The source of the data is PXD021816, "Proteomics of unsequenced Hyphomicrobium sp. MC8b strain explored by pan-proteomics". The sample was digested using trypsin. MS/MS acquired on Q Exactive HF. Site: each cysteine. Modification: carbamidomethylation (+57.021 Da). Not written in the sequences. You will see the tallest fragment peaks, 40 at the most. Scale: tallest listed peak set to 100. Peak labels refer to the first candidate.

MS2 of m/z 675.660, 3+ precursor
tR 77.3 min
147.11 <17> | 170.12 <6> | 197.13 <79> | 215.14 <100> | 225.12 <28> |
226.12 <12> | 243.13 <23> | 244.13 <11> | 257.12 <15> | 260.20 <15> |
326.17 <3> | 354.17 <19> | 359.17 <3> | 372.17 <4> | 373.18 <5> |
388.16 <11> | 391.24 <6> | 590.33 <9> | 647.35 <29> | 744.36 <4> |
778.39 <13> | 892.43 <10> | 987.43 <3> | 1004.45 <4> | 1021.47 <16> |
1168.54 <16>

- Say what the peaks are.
  - y_1+, 147.11
- a_2+, 215.14
- b_2-H2O+, 225.12
- b_2+, 243.13
- internal DK, 244.13
- internal GAQ, 257.12
- y_2+, 260.20
- b_3-H2O+, 354.17
- b_3+, 372.17
- internal MGAQ, 388.16
- y_3+, 391.24
- y_5+, 590.33
- y_6+, 647.35
- y_7+, 778.39
- y_8+, 892.43
- y_9-NH3+, 1004.45
- y_9+, 1021.47
- y_10+, 1168.54

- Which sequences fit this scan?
  * EIELEDKFENMGAQMLK | 0.99

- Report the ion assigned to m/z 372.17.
  That peak, m/z 372.17, is b_3+: the first 3 residues (EIE), charge 1+.

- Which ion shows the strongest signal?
  The signal at m/z 215.14 is annotated a_2+: the first 2 residues (EI), charge 1+, minus CO.

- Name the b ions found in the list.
  b2 and b3.

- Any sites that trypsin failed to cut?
  The chain stayed uncut after K7, which makes 1.